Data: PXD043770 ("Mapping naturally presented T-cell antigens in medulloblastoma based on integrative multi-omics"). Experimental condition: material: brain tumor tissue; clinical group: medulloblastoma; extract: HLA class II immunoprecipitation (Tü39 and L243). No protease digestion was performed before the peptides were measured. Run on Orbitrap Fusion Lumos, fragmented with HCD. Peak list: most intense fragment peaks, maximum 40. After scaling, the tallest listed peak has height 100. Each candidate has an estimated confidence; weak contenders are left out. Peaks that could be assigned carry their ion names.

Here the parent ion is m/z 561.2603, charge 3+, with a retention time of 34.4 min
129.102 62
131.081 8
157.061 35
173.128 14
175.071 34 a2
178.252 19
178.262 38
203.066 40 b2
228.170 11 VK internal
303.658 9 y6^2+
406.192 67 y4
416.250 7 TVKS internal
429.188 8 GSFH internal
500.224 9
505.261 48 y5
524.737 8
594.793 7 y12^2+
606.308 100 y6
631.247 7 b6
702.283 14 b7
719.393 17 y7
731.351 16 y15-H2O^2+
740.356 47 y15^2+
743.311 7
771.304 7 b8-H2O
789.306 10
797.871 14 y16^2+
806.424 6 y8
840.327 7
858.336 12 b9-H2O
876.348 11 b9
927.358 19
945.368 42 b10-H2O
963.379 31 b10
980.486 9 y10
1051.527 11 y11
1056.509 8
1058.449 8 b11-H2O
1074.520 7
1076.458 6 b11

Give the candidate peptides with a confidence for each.
SDGSFHASSSLTVKSGD (confidence 99%)

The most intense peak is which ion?
The peak at m/z 606.308 is the ion y6, which here means the last 6 residues (TVKSGD), charge 1+.